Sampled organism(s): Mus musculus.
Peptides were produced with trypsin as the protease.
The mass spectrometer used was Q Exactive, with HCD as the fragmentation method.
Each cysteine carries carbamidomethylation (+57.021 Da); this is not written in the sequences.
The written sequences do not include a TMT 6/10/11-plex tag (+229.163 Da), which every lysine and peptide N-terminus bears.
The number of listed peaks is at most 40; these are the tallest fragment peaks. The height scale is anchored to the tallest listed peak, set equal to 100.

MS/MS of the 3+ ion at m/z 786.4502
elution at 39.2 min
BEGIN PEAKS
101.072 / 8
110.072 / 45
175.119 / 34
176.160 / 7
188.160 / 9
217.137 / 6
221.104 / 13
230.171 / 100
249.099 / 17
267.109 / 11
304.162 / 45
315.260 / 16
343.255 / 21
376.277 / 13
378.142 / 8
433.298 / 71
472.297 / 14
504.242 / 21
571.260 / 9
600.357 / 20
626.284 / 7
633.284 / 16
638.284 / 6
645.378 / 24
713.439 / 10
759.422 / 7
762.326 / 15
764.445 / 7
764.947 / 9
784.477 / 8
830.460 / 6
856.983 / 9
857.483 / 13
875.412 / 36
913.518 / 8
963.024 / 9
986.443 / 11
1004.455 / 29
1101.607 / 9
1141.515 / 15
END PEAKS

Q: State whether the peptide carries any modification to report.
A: No, none to report.

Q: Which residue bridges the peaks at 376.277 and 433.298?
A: The distance between the peaks is 57.021, which fits the residue mass of glycine (G), 57.021.

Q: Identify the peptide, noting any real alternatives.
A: LEQIAEEQKANPDGK (confidence 0.99)

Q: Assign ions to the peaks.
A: 376.277 y1, 433.298 y2, 645.378 y4, 759.422 y5, 830.460 y6, 343.255 b1, 472.297 b2, 600.357 b3, 713.439 b4, 784.477 b5, 913.518 b6, 764.445 b9(2+), 856.983 b11(2+), 963.024 b13(2+), 315.260 a1, 101.072 Imm-Q, 230.171 whole tag, 764.947 b9(2+) isotope, 857.483 b11(2+) isotope

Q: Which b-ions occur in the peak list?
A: b1, b2, b3, b4, b5, b6, b9, b11 and b13.